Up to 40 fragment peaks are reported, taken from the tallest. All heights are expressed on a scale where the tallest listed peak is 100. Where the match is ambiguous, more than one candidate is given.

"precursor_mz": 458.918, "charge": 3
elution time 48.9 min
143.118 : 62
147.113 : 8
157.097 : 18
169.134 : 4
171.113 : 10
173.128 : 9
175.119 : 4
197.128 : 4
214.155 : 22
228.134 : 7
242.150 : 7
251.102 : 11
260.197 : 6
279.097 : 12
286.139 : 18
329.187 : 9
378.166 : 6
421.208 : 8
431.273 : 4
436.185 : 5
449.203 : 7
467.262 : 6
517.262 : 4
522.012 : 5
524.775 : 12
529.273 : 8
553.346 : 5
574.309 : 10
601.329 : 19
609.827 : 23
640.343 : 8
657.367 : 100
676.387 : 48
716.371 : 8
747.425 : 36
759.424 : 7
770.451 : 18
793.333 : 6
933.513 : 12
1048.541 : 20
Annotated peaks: y_1 +K 147.113 | y_3 +RQ 431.273 | y_5 +PE 657.367 | y_5²⁺ 329.187 | y_6 +L 770.451 | y_7 +Y 933.513 | y_7²⁺ 467.262 | y_8 +D 1048.541 | y_8²⁺ 524.775 | y_9²⁺ +V 574.309 | y_10²⁺ +A 609.827 | b_2 +GV 157.097 | b_3 +A 228.134 | y_5-NH3 640.343 | internal VA-CO 143.118 | internal VA 171.113 | internal DY-CO 251.102 | internal DY 279.097 | internal AVD 286.139 | internal VDY 378.166 | internal AVDY 449.203
Ranked matches:
1) GVAVDYLPERQK, 99%
PTMs: none | Elemental formula: C61H99N17O19 | Calculated monoisotopic mass: 1373.7303 Da | Explained intensity: 64% | Backbone bonds with an ion: 8 of 11 | Taxon: Homo sapiens

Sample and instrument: The material is from Homo sapiens. Recorded for this sample: strain: NB4; material: cells; medium: RPMI-1640; method: label-free nanoLC-MS/MS, Q Exactive, Top10 HCD. Proteolytic enzyme: trypsin. The fragmentation method was HCD.